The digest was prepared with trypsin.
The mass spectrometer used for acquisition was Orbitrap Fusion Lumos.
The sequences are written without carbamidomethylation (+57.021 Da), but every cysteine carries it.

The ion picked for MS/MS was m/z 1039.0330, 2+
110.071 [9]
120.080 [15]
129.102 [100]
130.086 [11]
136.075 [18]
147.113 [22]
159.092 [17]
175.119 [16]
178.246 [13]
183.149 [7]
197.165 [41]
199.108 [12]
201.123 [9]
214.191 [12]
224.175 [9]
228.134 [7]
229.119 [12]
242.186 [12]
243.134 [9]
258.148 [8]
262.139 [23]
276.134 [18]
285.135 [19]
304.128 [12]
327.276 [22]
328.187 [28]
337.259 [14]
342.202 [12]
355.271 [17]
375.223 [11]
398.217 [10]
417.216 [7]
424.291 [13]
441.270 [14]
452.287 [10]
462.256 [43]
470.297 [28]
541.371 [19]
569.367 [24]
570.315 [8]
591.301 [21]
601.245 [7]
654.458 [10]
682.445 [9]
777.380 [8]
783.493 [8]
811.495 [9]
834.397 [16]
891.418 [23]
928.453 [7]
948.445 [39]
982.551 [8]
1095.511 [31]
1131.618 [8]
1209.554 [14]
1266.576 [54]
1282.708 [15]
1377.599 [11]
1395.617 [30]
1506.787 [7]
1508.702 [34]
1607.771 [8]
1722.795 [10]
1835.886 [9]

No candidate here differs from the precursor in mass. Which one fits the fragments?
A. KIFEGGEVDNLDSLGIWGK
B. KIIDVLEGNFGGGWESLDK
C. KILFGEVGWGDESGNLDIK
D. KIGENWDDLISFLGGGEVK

Choice B, KIIDVLEGNFGGGWESLDK.

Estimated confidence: near certain, 99%
Fragment ions: y1-H2O 129.102, y12 1266.576, y4 462.256, y9 948.445, y14 1508.702, y10 1095.511, y13 1395.617, int IDV 328.187, b4 470.297, b5 569.367, y8 891.418, y2 262.139, a3 327.276, y1 147.113, y5 591.301, a5 541.371, b3 355.271, imm W 159.092, y7 834.397, imm F 120.080, y11 1209.554, b3-H2O 337.259, int IIDV 441.270, a2 214.191, int IID 342.202, int ID 229.119, b2 242.186, y13-H2O 1377.599, y3 375.223, y1-NH3 130.086, b4-H2O 452.287, y16 1722.795, a6 654.458, b7 811.495, int LE 243.134, y17 1835.886, int SL 201.123, b2-H2O 224.175, b6 682.445, a7 783.493, b9 982.551, y15 1607.771, y6 777.380